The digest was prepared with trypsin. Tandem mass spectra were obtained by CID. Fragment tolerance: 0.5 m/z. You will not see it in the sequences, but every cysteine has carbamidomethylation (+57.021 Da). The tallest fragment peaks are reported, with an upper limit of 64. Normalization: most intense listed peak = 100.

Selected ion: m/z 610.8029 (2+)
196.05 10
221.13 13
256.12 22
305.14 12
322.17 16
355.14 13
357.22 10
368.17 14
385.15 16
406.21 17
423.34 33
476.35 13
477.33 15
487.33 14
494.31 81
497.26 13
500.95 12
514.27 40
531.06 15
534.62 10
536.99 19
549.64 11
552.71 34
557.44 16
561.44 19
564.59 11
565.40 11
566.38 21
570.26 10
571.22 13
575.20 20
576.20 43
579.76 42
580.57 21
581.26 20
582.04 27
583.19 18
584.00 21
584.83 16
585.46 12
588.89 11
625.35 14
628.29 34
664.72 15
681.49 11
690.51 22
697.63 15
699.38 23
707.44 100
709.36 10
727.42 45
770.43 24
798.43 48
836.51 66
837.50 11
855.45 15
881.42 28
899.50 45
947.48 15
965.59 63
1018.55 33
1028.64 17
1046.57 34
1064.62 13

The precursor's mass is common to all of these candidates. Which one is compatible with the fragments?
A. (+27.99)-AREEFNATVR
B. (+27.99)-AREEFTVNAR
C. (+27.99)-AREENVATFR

C, peptide (+27.99)-AREENVATFR.

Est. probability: 0.90
Fragment assignments:
- 256.12: b2
- 322.17: y2
- 357.22: a3
- 368.17: b3-NH3
- 385.15: b3
- 423.34: y3
- 476.35: y4-H2O
- 477.33: y4-NH3
- 494.31: y4
- 497.26: b4-NH3
- 514.27: b4
- 561.44: y9++
- 628.29: b5
- 699.38: a6
- 707.44: y6
- 709.36: b6-H2O
- 727.42: b6
- 770.43: a7
- 798.43: b7
- 836.51: y7
- 837.50: y7 isotope
- 881.42: b8-H2O
- 899.50: b8
- 947.48: y8-H2O
- 965.59: y8
- 1046.57: b9